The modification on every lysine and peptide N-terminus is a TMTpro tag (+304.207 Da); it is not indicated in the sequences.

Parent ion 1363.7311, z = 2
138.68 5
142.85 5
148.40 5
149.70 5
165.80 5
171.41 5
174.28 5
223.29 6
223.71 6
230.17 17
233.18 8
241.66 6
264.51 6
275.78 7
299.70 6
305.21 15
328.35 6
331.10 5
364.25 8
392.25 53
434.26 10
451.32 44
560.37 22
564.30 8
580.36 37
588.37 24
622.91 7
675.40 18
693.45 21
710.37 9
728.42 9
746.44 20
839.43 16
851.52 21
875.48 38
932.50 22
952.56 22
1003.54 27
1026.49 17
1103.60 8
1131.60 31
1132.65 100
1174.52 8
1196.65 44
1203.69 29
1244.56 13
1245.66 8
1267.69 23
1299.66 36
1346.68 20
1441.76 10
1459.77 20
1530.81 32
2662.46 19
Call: SPVSAEGAQGGTIAPM[Oxidation]TGTIEK (70%); else SPVSAEGAQGGTIAP[Oxidation]MTGTIEK (25%)
Protein match: Methylcrotonoyl-CoA carboxylase subunit alpha, mitochondrial (Mccc1, Q99MR8)
Location: 634-655
Matched peaks for the leading candidate:
138.68 5 unassigned
142.85 5 unassigned
148.40 5 unassigned
149.70 5 unassigned
165.80 5 unassigned
171.41 5 unassigned
174.28 5 unassigned
223.29 6 unassigned
223.71 6 unassigned
230.17 17 unassigned
233.18 8 unassigned
241.66 6 unassigned
264.51 6 unassigned
275.78 7 unassigned
299.70 6 unassigned
305.21 15 intact tag
328.35 6 unassigned
331.10 5 unassigned
364.25 8 a1
392.25 53 b1
434.26 10 unassigned
451.32 44 y1
560.37 22 a3
564.30 8 unassigned
580.36 37 y2
588.37 24 b3
622.91 7 unassigned
675.40 18 b4
693.45 21 y3
710.37 9 unassigned
728.42 9 b5-H2O
746.44 20 b5
839.43 16 unassigned
851.52 21 y5
875.48 38 b6
932.50 22 b7
952.56 22 y6
1003.54 27 b8
1026.49 17 unassigned
1103.60 8 a9
1131.60 31 b9
1132.65 100 y8-CH4SO
1174.52 8 unassigned
1196.65 44 y8
1203.69 29 y9-CH4SO
1244.56 13 unassigned
1245.66 8 unassigned
1267.69 23 y9
1299.66 36 unassigned
1346.68 20 b12
1441.76 10 b13-H2O
1459.77 20 b13
1530.81 32 b14
2662.46 19 unassigned

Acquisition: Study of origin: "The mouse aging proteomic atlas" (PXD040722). The sample was taken from Mus musculus. Recorded for this sample: strain: C57BL/6J; genotype: wild type; mixed in run: ages 6, 15, 24 and 30 months. Proteins were proteolysed with trypsin. Mass spectrometer used: Orbitrap Fusion Lumos.